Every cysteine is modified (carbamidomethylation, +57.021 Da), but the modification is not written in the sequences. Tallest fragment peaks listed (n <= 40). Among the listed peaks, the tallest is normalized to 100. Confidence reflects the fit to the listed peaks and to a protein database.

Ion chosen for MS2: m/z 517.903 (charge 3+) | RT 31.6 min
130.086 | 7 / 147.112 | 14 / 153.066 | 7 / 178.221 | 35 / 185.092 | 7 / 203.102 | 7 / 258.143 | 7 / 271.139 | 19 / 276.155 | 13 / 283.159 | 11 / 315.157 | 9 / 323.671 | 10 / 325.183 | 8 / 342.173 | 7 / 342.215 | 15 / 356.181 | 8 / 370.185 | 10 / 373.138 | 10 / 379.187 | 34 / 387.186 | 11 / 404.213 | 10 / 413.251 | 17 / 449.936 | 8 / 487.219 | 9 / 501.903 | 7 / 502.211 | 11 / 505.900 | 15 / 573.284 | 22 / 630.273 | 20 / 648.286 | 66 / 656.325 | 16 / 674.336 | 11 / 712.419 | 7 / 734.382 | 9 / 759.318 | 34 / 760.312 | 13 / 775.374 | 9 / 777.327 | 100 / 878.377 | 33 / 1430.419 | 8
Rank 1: VK[GG]ACTTEEDQEK
Confidence in the match: 0.99
Other contenders: none close
Modified residues: a diglycine remnant of ubiquitin on K2
Formula: C61H102N18O27S
Theoretical neutral mass: 1550.6883 Da
From protein: GMP synthase [glutamine-hydrolyzing] (GMPS, P49915)
Organism: Homo sapiens
Neutral mass: 1550.687 Da
Order not shown by the fragments: V1-K2, E8-D9
What each peak is: 130.086 -> y1-NH3; 147.112 -> y1; 185.092 -> internal TT-H2O; 203.102 -> internal TT; 258.143 -> y2-H2O; 276.155 -> y2; 325.183 -> b2-NH3; 342.215 -> b2; 373.138 -> internal EDQ; 379.187 -> b6-H2O 2+; 387.186 -> y3-NH3; 404.213 -> y3; 413.251 -> b3; 502.211 -> y4-NH3; 573.284 -> b4; 630.273 -> y5-H2O; 648.286 -> y5; 656.325 -> b5-H2O; 674.336 -> b5; 759.318 -> y6-H2O; 760.312 -> y6-NH3; 775.374 -> b6; 777.327 -> y6; 878.377 -> y7

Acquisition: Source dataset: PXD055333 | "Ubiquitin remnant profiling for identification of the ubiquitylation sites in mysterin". Taxon: Homo sapiens. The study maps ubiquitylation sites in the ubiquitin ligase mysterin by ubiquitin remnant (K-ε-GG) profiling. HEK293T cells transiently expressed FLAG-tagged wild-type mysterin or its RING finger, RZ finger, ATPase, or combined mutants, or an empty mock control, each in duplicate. The sample: strain: HEK293T; material: cells; genotype: mysterin RING finger mutant (H4014N) overexpression; extract: K-ε-GG ubiquitin remnant peptide enrichment. Peptides were generated by digestion with trypsin. Which instrument and fragmentation? Orbitrap Fusion Lumos and HCD.